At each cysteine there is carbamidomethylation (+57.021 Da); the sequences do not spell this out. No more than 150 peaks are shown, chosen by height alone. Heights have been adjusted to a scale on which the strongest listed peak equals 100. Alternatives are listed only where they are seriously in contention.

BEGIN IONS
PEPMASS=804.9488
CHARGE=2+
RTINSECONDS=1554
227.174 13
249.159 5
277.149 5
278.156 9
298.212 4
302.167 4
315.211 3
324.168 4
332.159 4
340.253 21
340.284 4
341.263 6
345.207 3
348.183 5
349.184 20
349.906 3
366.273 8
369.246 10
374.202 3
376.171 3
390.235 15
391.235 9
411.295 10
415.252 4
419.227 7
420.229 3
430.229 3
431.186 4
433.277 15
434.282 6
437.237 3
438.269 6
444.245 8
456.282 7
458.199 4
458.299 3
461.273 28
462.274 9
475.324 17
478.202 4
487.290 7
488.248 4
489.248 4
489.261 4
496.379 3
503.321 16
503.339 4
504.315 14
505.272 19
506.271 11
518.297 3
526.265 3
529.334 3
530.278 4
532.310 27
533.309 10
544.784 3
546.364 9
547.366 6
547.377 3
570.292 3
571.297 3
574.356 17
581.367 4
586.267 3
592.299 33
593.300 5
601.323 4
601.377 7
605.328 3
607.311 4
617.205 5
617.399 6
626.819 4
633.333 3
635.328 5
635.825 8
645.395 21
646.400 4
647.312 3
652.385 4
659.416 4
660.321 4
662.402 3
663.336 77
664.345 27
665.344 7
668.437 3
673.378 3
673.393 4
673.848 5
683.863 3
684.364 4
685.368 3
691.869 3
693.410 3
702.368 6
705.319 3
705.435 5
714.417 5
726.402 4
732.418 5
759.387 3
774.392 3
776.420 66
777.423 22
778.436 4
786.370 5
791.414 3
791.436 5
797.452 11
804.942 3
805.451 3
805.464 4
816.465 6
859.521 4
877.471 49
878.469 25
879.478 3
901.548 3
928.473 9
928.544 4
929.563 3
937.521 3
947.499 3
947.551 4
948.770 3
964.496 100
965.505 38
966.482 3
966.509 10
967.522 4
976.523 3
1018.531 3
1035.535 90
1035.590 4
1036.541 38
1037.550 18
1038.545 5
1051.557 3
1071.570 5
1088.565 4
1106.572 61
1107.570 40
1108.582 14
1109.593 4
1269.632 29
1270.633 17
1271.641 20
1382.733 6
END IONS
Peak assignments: no ion series assigned
Best hit: none found

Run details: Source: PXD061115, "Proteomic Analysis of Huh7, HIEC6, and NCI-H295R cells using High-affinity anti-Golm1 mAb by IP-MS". Sample from Homo sapiens. The sample: strain: NCI-H295R; treatment: control IgG pull-down; extract: immunoprecipitation. Proteolysis was carried out with trypsin. The instrument used was Bruker Daltonics timsTOF series.